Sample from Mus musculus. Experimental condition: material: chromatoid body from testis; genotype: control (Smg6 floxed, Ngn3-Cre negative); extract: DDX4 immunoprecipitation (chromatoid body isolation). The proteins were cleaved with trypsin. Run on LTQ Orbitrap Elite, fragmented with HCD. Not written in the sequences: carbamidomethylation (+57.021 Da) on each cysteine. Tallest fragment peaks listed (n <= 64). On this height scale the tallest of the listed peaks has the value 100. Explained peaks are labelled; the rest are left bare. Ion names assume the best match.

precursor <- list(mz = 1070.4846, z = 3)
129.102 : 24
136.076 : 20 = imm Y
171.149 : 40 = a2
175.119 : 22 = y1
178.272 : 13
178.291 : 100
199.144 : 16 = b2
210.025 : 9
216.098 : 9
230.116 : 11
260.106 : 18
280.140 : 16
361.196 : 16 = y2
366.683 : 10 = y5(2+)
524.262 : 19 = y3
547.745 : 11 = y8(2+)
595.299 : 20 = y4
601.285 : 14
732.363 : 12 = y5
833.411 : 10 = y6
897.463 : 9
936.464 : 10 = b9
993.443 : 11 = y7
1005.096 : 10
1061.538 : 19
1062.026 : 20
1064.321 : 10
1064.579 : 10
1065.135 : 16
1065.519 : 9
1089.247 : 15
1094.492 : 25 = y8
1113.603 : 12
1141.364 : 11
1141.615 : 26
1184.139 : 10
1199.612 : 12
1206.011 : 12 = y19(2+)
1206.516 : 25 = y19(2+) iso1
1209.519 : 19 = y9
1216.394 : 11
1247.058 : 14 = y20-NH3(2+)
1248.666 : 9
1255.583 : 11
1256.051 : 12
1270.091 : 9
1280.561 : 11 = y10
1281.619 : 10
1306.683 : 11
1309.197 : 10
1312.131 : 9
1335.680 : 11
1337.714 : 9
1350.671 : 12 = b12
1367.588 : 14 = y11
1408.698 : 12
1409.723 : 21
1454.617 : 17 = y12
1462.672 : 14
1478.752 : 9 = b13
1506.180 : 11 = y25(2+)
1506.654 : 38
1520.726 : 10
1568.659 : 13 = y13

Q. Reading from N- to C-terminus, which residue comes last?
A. Arginine (R)

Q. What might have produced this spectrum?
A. {"VVSDDALVHWLDQYNSSADTCTHAYWR": "99%"}

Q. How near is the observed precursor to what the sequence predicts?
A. m/z (calc) = 1070.4842; error = +0.3 ppm.